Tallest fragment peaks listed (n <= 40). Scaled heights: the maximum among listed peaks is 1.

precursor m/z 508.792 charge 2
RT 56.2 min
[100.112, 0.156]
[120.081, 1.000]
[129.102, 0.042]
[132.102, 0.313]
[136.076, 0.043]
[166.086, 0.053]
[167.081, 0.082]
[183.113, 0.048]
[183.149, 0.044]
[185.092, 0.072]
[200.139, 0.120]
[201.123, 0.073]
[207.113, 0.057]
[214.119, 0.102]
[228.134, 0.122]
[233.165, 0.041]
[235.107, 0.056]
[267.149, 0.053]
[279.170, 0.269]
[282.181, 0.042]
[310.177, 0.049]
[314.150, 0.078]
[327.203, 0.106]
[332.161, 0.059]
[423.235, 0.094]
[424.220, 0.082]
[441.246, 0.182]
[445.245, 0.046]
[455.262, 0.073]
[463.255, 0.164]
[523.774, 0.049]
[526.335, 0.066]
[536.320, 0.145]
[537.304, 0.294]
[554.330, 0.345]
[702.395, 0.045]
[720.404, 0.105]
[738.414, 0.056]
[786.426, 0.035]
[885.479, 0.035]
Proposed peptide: QVVNIPSFI
Est. probability: 99%
Not ruled out: none
Explained intensity: 84% | Cleavages seen: 6 of 8 | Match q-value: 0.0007 | Protein match: Small ribosomal subunit protein uS4 (RPS9, P46781) | Taxon: Homo sapiens | Neutral mass: 1015.569 Da | Cleavage: one end was not made by the enzyme
Fragment assignments:
- 120.08: Imm-F
- 132.10: y(1)
- 167.08: int(PS-H2O)
- 185.09: int(PS)
- 200.14: a(2)
- 207.11: int(SF-CO)
- 214.12: int(VN)
- 228.13: b(2)
- 235.11: int(SF)
- 279.17: y(2)
- 310.18: b(3)-NH3
- 314.15: int(PSF-H2O)
- 327.20: b(3)
- 332.16: int(PSF)
- 423.24: b(4)-H2O
- 424.22: b(4)-NH3
- 441.25: b(4)
- 445.25: y(4)-H2O
- 463.26: y(4)
- 526.34: a(5)
- 536.32: b(5)-H2O
- 537.30: b(5)-NH3
- 554.33: b(5)
- 720.40: b(7)-H2O
- 738.41: b(7)
- 885.48: b(8)

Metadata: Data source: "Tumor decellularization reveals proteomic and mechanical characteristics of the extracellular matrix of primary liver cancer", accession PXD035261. Organism of origin: Homo sapiens. Peptides were produced with trypsin as the protease. MS instrument: Orbitrap Fusion Lumos | fragmentation: HCD.